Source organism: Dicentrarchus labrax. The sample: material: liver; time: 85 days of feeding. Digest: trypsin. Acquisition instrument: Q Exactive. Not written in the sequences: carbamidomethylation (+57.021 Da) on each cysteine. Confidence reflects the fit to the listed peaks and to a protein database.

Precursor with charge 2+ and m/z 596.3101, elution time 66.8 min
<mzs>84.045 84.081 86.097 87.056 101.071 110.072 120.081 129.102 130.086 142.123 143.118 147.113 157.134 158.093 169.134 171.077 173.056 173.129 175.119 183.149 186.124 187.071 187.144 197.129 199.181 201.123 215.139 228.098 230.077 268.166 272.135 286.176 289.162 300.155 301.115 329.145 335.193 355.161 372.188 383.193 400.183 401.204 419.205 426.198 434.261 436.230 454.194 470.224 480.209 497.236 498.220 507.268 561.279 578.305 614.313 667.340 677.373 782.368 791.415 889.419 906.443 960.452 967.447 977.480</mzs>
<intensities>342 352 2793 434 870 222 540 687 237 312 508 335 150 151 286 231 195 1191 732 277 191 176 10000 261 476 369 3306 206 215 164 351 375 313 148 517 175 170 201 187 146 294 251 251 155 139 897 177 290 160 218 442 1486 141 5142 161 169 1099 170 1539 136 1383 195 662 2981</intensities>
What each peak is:
ion	m/z
y_1	175.119
y_2	289.162
y_3	436.230
y_4	507.268
y_5	578.305
y_6	677.373
y_7	791.415
y_8	906.443
y_9	977.480
b_2	215.139
b_3	286.176
b_4	401.204
b_6	614.313
y_1-NH3	158.093
y_2-NH3	272.135
y_3-NH3	419.205
y_5-NH3	561.279
y_8-NH3	889.419
y_9-NH3	960.452
b_2-H2O	197.129
b_3-H2O	268.166
b_4-H2O	383.193
b_5-H2O	497.236
b_5-NH3	498.220
b_7-H2O	667.340
a_2	187.144
int(AD)	187.071
int(DN)	230.077
int(LAD)	300.155
int(ADN)	301.115
int(DNV)	329.145
int(ADNV)	400.183
Imm-L/I	86.097
Imm-N	87.056
Imm-F	120.081
Best hit: TLADNVAAFNR (confident)
Modified residues: none; Calculated mass: 1190.6044 Da; Protein match: (S)-2-hydroxy-acid oxidase (hao1, A0A8C4EIC0); Residues: 36-46; Residues the ladder does not order: T1-L2